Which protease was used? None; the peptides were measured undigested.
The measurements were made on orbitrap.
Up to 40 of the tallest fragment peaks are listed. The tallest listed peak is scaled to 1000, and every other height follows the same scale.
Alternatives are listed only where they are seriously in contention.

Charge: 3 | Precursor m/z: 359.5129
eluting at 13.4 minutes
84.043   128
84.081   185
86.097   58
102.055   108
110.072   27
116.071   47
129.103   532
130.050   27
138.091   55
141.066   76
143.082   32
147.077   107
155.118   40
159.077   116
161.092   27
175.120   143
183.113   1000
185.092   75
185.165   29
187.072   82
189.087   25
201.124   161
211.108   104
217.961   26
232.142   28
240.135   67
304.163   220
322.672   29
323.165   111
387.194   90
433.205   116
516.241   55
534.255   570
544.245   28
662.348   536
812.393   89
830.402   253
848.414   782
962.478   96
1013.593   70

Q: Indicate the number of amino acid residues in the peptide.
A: 9 amino acid residues.

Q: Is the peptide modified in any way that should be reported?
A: Nope.

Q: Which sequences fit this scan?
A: EVGEKTEER
Chance of being right: 99%

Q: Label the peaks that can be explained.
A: immonium K-NH3 (84.081), a1 (102.055), int GE-CO (159.077), y1 (175.120), int GE (187.072), a2 (201.124), b2-H2O (211.108), y2 (304.163), y5-NH3++ (323.165), y3 (433.205), y4-H2O (516.241), y4 (534.255), y5 (662.348), y7-H2O (830.402), y7 (848.414)

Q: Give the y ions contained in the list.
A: y1, y2, y3, y4, y5 and y7.

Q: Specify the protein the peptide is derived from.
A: Lamina-associated polypeptide 2, isoforms beta/gamma (TMPO, P42167), residues 330 to 338.

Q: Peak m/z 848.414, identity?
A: At m/z 848.414: y7, corresponding to the last 7 residues (GEKTEER), charge 1+.

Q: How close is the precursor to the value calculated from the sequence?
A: Theoretical m/z 359.5121; mass error +2.1 ppm.